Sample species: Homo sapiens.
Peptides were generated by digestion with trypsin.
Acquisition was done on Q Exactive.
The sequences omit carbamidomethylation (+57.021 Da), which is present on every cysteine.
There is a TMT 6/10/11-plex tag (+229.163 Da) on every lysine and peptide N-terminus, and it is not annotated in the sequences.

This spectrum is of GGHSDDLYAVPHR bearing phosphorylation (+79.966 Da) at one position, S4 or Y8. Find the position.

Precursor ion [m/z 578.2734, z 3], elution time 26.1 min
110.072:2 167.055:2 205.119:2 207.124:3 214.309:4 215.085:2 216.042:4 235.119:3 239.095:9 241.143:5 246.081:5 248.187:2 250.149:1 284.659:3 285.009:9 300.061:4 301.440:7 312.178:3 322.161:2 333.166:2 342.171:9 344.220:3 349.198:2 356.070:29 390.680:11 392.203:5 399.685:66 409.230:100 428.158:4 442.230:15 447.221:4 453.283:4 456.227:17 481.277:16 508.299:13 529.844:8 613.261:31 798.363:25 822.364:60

It is on Y8, making the peptide GGHSDDLY(ph)AVPHR. The evidence from b6^2+ at 399.685, b6 at 798.363 and y6 at 822.364 fits Y8 and not S4.

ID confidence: 99%
Labelled peaks:
H immonium 110.072
y3^2+ 205.119
int(PH-28) 207.124
Y(ph) immonium 216.042
int(PH) 235.119
b3^2+ 241.143
b4^2+ 284.659
y2 312.178
b5-18^2+ 333.166
b5^2+ 342.171
b2 344.220
b6-18^2+ 390.680
y3-17 392.203
b6^2+ 399.685
y3 409.230
int(LY(ph)A) 428.158
b7-18^2+ 447.221
a3 453.283
b7^2+ 456.227
b3 481.277
y4 508.299
b9^2+ 613.261
b6 798.363
y6 822.364